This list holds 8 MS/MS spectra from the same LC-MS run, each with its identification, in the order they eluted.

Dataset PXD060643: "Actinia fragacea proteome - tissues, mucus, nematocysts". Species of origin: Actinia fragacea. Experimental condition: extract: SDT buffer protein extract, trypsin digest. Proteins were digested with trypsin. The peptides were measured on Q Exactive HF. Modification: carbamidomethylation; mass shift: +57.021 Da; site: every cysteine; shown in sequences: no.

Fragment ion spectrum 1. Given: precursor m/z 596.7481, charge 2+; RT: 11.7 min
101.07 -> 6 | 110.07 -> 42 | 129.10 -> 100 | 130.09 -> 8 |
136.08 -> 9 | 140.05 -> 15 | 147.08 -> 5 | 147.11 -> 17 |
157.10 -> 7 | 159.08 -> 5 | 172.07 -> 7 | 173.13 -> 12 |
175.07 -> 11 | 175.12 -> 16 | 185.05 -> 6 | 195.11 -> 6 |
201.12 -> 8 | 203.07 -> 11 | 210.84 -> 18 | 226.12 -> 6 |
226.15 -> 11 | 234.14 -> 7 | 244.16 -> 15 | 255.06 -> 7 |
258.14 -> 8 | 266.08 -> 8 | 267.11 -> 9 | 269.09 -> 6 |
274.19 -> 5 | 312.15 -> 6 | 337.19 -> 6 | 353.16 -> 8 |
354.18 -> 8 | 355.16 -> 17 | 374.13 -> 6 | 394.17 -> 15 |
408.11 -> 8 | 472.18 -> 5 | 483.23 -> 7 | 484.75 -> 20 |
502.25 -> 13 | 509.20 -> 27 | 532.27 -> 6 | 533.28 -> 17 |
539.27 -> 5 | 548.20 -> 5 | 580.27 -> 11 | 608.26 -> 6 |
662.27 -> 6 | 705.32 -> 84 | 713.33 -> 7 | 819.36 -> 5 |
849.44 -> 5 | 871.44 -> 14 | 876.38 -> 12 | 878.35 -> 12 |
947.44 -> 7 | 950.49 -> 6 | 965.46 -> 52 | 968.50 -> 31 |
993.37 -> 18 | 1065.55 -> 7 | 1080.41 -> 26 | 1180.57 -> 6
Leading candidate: DSNGNPVDCSK (confidence 99%)
Elemental formula: C45H73N15O21S; Calculated monoisotopic mass: 1191.4826 Da; Error: -0.8 ppm; Observed mass: 1191.482 Da; Residues whose order the peaks leave open: D1-S2
Fragment ions:
| m/z | ion |
|---|---|
| 129.10 | y1-H2O |
| 130.09 | y1-NH3 |
| 147.11 | y1 |
| 175.07 | a2 |
| 185.05 | b2-H2O |
| 203.07 | b2 |
| 234.14 | y2 |
| 312.15 | int PVD |
| 353.16 | y6++ |
| 374.13 | b4 |
| 394.17 | y3 |
| 472.18 | int PVDC |
| 509.20 | y4 |
| 608.26 | y5 |
| 705.32 | y6 |
| 819.36 | y7 |
| 876.38 | y8 |

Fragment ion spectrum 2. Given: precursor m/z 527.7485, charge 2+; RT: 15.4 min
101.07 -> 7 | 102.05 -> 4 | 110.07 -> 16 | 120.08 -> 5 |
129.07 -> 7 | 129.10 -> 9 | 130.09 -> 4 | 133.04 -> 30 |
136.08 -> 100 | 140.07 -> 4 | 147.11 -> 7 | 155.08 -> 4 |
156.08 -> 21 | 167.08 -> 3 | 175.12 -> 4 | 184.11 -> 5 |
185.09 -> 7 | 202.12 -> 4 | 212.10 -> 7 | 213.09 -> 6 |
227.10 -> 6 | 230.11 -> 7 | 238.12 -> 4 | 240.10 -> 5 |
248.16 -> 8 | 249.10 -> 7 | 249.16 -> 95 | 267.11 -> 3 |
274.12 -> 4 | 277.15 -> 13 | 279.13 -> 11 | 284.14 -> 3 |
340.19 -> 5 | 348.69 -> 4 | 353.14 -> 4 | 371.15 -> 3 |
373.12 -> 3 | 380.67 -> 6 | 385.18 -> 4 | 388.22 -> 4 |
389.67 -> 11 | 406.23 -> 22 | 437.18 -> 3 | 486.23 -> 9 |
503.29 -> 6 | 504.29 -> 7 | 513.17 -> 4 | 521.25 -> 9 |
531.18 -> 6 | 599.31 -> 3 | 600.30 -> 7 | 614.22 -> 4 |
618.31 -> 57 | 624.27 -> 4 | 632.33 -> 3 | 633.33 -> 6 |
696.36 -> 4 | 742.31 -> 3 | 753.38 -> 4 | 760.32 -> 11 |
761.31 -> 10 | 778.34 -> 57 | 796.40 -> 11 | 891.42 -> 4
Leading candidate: YICPDGTTK (confidence 99%)
Elemental formula: C45H71N11O16S; Calculated monoisotopic mass: 1053.4801 Da; Error: +2.2 ppm; Observed mass: 1053.482 Da; Residues whose order the peaks leave open: G6-T7
Fragment ions:
| m/z | ion |
|---|---|
| 129.10 | y1-H2O |
| 130.09 | y1-NH3 |
| 133.04 | Imm-C(cam) |
| 136.08 | Imm-Y |
| 147.11 | y1 |
| 185.09 | int PD-CO |
| 213.09 | int PD |
| 248.16 | y2 |
| 249.16 | a2 |
| 274.12 | int IC |
| 277.15 | b2 |
| 371.15 | int PDGT |
| 373.12 | int CPD |
| 380.67 | y7-H2O++ |
| 388.22 | y4-H2O |
| 389.67 | y7++ |
| 406.23 | y4 |
| 437.18 | b3 |
| 521.25 | y5 |
| 600.30 | y6-H2O |
| 618.31 | y6 |
| 760.32 | y7-H2O |
| 761.31 | y7-NH3 |
| 778.34 | y7 |
| 891.42 | y8 |

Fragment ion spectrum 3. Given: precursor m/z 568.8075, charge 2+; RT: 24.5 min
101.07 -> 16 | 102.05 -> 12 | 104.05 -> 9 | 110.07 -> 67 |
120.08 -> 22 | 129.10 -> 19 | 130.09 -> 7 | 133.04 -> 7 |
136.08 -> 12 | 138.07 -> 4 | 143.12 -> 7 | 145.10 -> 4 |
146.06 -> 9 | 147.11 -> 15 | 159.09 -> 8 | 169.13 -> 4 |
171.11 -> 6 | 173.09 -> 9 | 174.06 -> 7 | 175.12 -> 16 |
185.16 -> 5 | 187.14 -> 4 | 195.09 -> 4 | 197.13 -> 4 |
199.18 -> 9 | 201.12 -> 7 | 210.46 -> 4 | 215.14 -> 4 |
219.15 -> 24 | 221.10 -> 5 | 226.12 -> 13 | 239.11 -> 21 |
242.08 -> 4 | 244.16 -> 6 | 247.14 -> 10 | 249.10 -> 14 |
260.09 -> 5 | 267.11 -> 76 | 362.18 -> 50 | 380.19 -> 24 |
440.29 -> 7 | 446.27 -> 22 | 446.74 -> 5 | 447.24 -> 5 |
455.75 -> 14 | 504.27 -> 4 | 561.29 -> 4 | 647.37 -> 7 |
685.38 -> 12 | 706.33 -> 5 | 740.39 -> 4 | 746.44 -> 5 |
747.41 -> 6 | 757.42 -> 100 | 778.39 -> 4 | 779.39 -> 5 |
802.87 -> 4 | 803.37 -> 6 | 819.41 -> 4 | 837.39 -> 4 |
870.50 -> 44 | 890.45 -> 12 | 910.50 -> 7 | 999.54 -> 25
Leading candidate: HEIPVDSLAR (confidence 99%)
Elemental formula: C49H81N15O16; Calculated monoisotopic mass: 1135.5986 Da; Error: +1.6 ppm; Observed mass: 1135.600 Da; Residues whose order the peaks leave open: P4-V5, S7-A9
Fragment ions:
| m/z | ion |
|---|---|
| 102.05 | Imm-E |
| 110.07 | Imm-H |
| 169.13 | int PV-CO |
| 175.12 | y1 |
| 197.13 | int PV |
| 201.12 | int SL |
| 239.11 | a2 |
| 249.10 | b2-H2O |
| 267.11 | b2 |
| 362.18 | b3-H2O |
| 380.19 | b3 |
| 446.27 | y4 |
| 561.29 | y5 |
| 740.39 | y7-NH3 |
| 757.42 | y7 |
| 870.50 | y8 |
| 999.54 | y9 |

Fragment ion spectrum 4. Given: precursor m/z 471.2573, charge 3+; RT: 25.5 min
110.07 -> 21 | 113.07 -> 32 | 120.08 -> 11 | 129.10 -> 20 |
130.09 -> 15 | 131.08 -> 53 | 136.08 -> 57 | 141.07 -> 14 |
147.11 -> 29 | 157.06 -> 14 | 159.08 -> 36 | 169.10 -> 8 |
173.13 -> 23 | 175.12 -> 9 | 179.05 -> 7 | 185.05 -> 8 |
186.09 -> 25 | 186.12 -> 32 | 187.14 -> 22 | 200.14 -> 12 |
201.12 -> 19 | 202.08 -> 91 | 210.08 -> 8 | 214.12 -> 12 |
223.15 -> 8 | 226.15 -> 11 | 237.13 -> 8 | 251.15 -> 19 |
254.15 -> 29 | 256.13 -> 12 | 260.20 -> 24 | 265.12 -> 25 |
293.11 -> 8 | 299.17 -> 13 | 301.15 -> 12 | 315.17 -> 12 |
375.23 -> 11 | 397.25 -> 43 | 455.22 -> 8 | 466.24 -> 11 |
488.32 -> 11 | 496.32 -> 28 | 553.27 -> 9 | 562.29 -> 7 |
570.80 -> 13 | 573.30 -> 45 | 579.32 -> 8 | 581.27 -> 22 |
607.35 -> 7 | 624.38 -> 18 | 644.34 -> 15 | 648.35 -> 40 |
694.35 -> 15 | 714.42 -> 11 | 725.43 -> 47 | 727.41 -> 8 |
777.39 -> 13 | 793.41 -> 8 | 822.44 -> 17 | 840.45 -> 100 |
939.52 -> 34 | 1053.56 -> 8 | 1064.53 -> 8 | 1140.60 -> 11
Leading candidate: GTISNVDTQVHIK (confidence 99%)
Elemental formula: C60H102N18O21; Calculated monoisotopic mass: 1410.7467 Da; Error: +2.4 ppm; Observed mass: 1410.750 Da; Residues whose order the peaks leave open: G1-T2
Fragment ions:
| m/z | ion |
|---|---|
| 110.07 | Imm-H |
| 129.10 | y1-H2O |
| 130.09 | y1-NH3 |
| 131.08 | a2 |
| 141.07 | b2-H2O |
| 147.11 | y1 |
| 159.08 | b2 |
| 173.13 | int IS-CO |
| 186.12 | int NV-CO |
| 201.12 | int IS |
| 202.08 | int SN |
| 214.12 | int NV |
| 223.15 | int HI-CO |
| 237.13 | int VH |
| 251.15 | int HI |
| 254.15 | b3-H2O |
| 260.20 | y2 |
| 301.15 | int SNV |
| 315.17 | int ISN |
| 397.25 | y3 |
| 455.22 | b5-H2O |
| 466.24 | int TQVH |
| 496.32 | y4 |
| 562.29 | y10-NH3++ |
| 570.80 | y10++ |
| 607.35 | y5-NH3 |
| 624.38 | y5 |
| 725.43 | y6 |
| 822.44 | y7-H2O |
| 840.45 | y7 |
| 939.52 | y8 |
| 1053.56 | y9 |
| 1140.60 | y10 |

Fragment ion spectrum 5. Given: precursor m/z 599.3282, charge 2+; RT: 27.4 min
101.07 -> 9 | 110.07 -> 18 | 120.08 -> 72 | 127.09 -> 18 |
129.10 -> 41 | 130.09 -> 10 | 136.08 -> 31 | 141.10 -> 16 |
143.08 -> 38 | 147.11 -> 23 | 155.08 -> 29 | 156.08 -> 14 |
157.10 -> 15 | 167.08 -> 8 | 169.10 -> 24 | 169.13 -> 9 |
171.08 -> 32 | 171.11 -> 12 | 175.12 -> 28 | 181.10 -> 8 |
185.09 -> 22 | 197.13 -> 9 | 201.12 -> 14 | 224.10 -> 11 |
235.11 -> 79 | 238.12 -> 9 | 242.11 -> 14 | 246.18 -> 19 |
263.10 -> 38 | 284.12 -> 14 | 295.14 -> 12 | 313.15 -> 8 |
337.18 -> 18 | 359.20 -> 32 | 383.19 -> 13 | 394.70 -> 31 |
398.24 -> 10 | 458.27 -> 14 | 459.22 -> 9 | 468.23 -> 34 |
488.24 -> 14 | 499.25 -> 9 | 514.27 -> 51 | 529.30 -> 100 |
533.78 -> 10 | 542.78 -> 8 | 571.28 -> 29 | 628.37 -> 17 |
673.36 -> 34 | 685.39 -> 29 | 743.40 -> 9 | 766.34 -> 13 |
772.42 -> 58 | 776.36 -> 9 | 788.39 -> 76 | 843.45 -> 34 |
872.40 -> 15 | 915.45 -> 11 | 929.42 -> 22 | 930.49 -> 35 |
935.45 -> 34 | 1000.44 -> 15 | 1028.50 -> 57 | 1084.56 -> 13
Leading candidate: IGPSASGVPGEVK (confidence 99%)
Elemental formula: C52H88N14O18; Calculated monoisotopic mass: 1196.6401 Da; Error: +1.5 ppm; Observed mass: 1196.642 Da; Residues whose order the peaks leave open: G7-V8, P9-E11
Fragment ions:
| m/z | ion |
|---|---|
| 129.10 | y1-H2O |
| 130.09 | y1-NH3 |
| 147.11 | y1 |
| 171.11 | b2 |
| 224.10 | int GPS-H2O |
| 242.11 | int GPS |
| 246.18 | y2 |
| 284.12 | int PGE |
| 313.15 | int GPSA |
| 337.18 | b4-H2O |
| 383.19 | int VPGE |
| 499.25 | int PSASGV |
| 514.27 | y11++ |
| 529.30 | y5 |
| 533.78 | y12-H2O++ |
| 542.78 | y12++ |
| 685.39 | y7 |
| 772.42 | y8 |
| 843.45 | y9 |
| 930.49 | y10 |
| 1084.56 | y12 |

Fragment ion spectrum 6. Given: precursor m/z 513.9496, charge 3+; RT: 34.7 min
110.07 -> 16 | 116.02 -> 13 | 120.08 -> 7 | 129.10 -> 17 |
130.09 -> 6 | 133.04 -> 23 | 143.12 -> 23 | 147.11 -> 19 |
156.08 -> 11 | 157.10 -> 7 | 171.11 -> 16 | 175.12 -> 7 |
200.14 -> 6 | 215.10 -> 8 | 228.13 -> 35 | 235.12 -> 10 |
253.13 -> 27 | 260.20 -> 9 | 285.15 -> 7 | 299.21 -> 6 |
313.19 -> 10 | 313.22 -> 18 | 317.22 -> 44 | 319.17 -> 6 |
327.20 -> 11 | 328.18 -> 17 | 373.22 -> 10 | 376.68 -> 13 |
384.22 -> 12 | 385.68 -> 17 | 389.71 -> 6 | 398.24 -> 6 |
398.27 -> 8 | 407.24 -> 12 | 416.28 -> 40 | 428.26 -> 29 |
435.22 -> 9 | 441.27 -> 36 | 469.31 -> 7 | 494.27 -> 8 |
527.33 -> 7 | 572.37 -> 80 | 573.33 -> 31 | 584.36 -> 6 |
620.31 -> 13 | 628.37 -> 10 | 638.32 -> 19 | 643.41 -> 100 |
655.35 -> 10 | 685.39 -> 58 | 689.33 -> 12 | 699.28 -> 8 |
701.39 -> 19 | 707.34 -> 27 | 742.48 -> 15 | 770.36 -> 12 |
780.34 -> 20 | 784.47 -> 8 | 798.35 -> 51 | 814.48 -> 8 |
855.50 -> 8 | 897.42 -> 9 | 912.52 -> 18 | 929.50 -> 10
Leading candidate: VGIHSGSCVAGVVGLK (confidence 99%)
Elemental formula: C66H114N20O20S; Calculated monoisotopic mass: 1538.8239 Da; Error: +2.0 ppm; Observed mass: 1538.827 Da; Residues whose order the peaks leave open: V1-G2, I3-H4, G6-S7, G11-V12
Fragment ions:
| m/z | ion |
|---|---|
| 110.07 | Imm-H |
| 129.10 | a2 |
| 130.09 | y1-NH3 |
| 133.04 | Imm-C(cam) |
| 143.12 | int GI-CO |
| 147.11 | y1 |
| 157.10 | b2 |
| 171.11 | int GI |
| 228.13 | int VAG |
| 260.20 | y2 |
| 299.21 | y3-H2O |
| 313.19 | int GVVG |
| 317.22 | y3 |
| 327.20 | int VAGV |
| 398.27 | y4-H2O |
| 407.24 | b4 |
| 416.28 | y4 |
| 494.27 | b5 |
| 572.37 | y6 |
| 620.31 | b7-H2O |
| 638.32 | b7 |
| 643.41 | y7 |
| 742.48 | y8 |
| 770.36 | a8 |
| 780.34 | b8-H2O |
| 798.35 | b8 |
| 897.42 | b9 |

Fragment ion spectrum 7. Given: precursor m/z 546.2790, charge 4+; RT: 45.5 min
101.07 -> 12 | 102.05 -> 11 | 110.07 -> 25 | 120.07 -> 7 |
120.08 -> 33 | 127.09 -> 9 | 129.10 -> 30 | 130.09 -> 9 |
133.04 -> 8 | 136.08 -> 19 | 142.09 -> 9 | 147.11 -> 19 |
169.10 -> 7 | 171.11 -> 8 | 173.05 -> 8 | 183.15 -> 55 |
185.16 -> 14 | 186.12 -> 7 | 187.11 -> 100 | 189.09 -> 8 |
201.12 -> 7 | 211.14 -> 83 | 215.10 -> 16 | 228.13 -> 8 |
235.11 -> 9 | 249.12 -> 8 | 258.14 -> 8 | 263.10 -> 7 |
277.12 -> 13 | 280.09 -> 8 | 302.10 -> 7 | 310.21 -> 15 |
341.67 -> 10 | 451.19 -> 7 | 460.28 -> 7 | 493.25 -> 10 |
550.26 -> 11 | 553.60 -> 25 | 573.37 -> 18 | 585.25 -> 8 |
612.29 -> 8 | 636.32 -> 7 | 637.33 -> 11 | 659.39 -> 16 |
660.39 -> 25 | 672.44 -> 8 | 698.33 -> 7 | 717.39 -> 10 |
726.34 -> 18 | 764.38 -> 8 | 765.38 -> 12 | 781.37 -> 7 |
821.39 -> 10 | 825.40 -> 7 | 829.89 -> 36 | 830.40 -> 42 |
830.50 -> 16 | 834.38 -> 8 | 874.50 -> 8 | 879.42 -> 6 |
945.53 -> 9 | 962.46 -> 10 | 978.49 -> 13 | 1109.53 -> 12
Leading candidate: DVPLVPTDHVFHVNSSYQK (confidence 99%)
Elemental formula: C99H148N26O30; Calculated monoisotopic mass: 2181.0855 Da; Error: +0.7 ppm; Observed mass: 2181.087 Da; Residues whose order the peaks leave open: D1-V2, P3-L4, T7-V10, S15-Q18
Fragment ions:
| m/z | ion |
|---|---|
| 101.07 | Imm-Q |
| 110.07 | Imm-H |
| 120.08 | Imm-F |
| 129.10 | y1-H2O |
| 130.09 | y1-NH3 |
| 136.08 | Imm-Y |
| 147.11 | y1 |
| 187.11 | a2 |
| 215.10 | b2 |
| 258.14 | y2-NH3 |
| 310.21 | int VPL |
| 451.19 | int PTDH |
| 550.26 | int PTDHV |
| 553.60 | y14+++ |
| 612.29 | y5 |
| 726.34 | y6 |
| 781.37 | y13++ |
| 821.39 | y14-NH3++ |
| 825.40 | y7 |
| 829.89 | y14++ |
| 830.40 | y14++ 13C |
| 879.42 | y15++ |
| 962.46 | y8 |
| 1109.53 | y9 |

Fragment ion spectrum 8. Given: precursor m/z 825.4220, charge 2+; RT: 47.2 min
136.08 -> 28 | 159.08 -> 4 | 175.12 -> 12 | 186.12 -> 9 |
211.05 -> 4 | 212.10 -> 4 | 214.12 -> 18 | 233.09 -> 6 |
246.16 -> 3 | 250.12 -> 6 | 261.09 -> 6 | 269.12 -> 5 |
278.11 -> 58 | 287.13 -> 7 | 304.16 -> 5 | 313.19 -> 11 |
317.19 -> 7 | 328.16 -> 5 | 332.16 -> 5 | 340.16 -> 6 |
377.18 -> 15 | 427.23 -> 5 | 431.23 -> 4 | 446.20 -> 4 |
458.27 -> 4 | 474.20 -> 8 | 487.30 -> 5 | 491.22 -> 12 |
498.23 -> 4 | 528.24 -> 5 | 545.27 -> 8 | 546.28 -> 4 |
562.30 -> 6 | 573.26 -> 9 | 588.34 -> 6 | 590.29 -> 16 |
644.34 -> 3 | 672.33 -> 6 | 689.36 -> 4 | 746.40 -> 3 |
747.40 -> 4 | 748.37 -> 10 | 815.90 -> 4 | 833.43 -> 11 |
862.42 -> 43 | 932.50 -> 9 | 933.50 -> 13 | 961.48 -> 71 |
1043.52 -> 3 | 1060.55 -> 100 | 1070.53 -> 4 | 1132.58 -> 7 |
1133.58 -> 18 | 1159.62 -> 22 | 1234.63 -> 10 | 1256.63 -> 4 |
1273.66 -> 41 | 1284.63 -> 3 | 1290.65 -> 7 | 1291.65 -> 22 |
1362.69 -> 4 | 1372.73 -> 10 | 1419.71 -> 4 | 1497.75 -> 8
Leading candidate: YNVNVVVNCTGLAAR (confidence 99%)
Elemental formula: C70H116N22O22S; Calculated monoisotopic mass: 1648.8355 Da; Error: -3.7 ppm; Observed mass: 1648.829 Da; Residues whose order the peaks leave open: Y1-N2, G11-L12
Fragment ions:
| m/z | ion |
|---|---|
| 136.08 | Imm-Y |
| 159.08 | int TG |
| 175.12 | y1 |
| 186.12 | int NV-CO |
| 214.12 | int NV |
| 246.16 | y2 |
| 250.12 | a2 |
| 261.09 | b2-NH3 |
| 278.11 | b2 |
| 313.19 | int VNV |
| 317.19 | y3 |
| 328.16 | int NVN |
| 377.18 | b3 |
| 427.23 | int NVNV |
| 474.20 | b4-NH3 |
| 487.30 | y5 |
| 491.22 | b4 |
| 562.30 | a5 |
| 573.26 | b5-NH3 |
| 588.34 | y6 |
| 590.29 | b5 |
| 672.33 | b6-NH3 |
| 689.36 | b6 |
| 748.37 | y7 |
| 862.42 | y8 |
| 961.48 | y9 |
| 1043.52 | y10-NH3 |
| 1060.55 | y10 |
| 1159.62 | y11 |
| 1256.63 | y12-NH3 |
| 1273.66 | y12 |
| 1372.73 | y13 |